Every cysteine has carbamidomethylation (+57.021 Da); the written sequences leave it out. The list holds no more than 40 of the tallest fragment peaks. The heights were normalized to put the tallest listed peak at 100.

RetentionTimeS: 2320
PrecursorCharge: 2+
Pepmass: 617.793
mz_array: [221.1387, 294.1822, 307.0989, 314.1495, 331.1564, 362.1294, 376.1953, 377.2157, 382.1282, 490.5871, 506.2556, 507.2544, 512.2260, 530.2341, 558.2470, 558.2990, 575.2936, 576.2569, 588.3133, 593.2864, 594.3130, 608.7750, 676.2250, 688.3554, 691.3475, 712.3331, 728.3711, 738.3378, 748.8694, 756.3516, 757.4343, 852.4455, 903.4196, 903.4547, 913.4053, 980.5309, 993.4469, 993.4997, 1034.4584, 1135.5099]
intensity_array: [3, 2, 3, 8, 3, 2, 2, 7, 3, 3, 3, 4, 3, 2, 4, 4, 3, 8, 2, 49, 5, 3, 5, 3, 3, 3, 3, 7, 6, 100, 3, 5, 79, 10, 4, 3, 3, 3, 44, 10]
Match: VTMFYSETTR (99%)
Calculated mass: 1233.5700 Da
Backbone bonds with an ion: 7 of 9
Observed mass: 1233.571 Da
Fragment matches:
314.1495: b3-H2O
377.2157: y3
506.2556: y4
576.2569: y5-NH3
593.2864: y5
738.3378: y6-H2O
756.3516: y6
903.4196: y7
1034.4584: y8
1135.5099: y9

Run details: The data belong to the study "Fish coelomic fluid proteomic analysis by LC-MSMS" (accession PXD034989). The digesting enzyme was trypsin. Source instrument: timsTOF Pro.